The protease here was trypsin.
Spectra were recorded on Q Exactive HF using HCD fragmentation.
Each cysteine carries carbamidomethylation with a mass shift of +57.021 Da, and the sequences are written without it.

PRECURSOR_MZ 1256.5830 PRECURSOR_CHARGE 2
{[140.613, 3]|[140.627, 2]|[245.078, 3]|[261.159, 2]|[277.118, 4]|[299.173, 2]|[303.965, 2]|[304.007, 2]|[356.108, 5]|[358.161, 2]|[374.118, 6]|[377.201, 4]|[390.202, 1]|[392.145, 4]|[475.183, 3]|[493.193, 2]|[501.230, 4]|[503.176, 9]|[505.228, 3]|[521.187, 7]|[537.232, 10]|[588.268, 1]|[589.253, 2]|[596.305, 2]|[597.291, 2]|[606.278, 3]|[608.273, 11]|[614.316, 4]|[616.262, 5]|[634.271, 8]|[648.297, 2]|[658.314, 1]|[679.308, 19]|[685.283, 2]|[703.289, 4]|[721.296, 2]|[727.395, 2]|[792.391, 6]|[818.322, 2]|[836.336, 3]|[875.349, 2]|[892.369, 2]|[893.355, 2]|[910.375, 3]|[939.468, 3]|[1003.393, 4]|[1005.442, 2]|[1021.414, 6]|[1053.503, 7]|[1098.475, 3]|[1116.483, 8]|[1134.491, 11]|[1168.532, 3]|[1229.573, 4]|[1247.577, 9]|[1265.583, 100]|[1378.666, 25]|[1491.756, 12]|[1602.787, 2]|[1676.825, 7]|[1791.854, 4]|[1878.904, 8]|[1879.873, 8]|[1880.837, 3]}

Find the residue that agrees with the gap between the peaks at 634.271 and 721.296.
A gap of 87.025 fits serine (S), residue mass 87.032.

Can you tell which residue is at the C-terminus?
Lysine (K)

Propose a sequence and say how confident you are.
1. EDEFLSDGQLLPDNFIAACTEK: 99%

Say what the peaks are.
y3 (377.201), y4 (537.232), y5 (608.273), y6 (679.308), y7 (792.391), y8 (939.468), y9 (1053.503), y10 (1168.532), y11 (1265.583), y12 (1378.666), y13 (1491.756), y15 (1676.825), y16 (1791.854), y17 (1878.904), b2 (245.078), b3 (374.118), b4 (521.187), b5 (634.271), b6 (721.296), b7 (836.336), b8 (893.355), b9 (1021.414), b10 (1134.491), b11 (1247.577), y14-NH3 (1602.787), b3-H2O (356.108), b4-H2O (503.176), b5-H2O (616.262), b6-H2O (703.289), b7-H2O (818.322), b8-H2O (875.349), b9-H2O (1003.393), b10-H2O (1116.483), b11-H2O (1229.573), a4 (493.193), a5 (606.278), internal FL (261.159), internal EF (277.118), internal GQL (299.173), internal EFL (390.202), internal DEF (392.145), internal DEFL (505.228)

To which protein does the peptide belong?
S-formylglutathione hydrolase (ESD, Q08E20), residues 225 to 246.

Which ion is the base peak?
Identity of m/z 1265.583: y11 - the last 11 residues (PDNFIAACTEK), charge 1+.